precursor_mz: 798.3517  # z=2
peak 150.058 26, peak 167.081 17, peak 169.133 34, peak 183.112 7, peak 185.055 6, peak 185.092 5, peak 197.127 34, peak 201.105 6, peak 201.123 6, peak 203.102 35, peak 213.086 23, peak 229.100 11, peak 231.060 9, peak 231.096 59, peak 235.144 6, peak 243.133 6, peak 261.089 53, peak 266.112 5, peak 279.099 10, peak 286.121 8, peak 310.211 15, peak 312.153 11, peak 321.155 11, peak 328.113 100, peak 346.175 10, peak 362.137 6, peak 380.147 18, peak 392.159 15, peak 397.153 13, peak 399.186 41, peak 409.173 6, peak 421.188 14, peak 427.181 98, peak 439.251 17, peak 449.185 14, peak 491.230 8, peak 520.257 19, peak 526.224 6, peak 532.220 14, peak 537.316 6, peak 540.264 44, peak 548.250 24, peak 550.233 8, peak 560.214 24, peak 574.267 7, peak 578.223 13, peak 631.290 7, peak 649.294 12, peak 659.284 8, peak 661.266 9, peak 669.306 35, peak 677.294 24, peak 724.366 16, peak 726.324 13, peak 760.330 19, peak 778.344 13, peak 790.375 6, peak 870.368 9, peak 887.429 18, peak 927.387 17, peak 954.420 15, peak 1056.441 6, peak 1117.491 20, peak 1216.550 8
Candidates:
* DDPVIEGPMYVTEM (0.99)
Modifications: none | Elemental formula: C69H106N14O25S2 | Share of listed intensity explained: 72% | Bond coverage: 11 of 13 | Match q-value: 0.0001 | Source protein: Serine/threonine-protein kinase/endoribonuclease IRE2 (ERN2, Q76MJ5) | Measured neutral mass: 1594.689 Da | Peptide ends: one end was not made by the enzyme
Assigned peaks: 150.058 (y1), 169.133 (int. PV-28), 183.112 (int. VT-18), 185.092 (int. DP-28), 197.127 (int. PV), 201.105 (int. PM-28), 201.123 (int. VT), 203.102 (int. TE-28), 213.086 (int. DP), 229.100 (int. PM), 231.060 (b2), 231.096 (int. TE), 243.133 (int. IE), 261.089 (y2-18), 279.099 (y2), 286.121 (int. GPM), 310.211 (int. PVI), 312.153 (int. DPV), 328.113 (b3), 362.137 (y3-18), 380.147 (y3), 392.159 (int. PMY), 399.186 (a4), 409.173 (b4-18), 427.181 (b4), 439.251 (int. PVIE), 449.185 (int. GPMY), 491.230 (int. PMYV), 540.264 (b5), 669.306 (b6), 726.324 (b7), 870.368 (y7), 927.387 (y8), 954.420 (b9), 1056.441 (y9), 1117.491 (b10), 1216.550 (b11)

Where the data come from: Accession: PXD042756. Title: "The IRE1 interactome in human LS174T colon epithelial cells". The biological material was derived from Homo sapiens. Recorded for this sample: strain: LS174T; material: colon epithelial cell line. Proteolysis was carried out with trypsin. MS instrument: Q Exactive. Peaks come from MaxQuant's processed lists, in which most multiply charged fragments are given as 1+.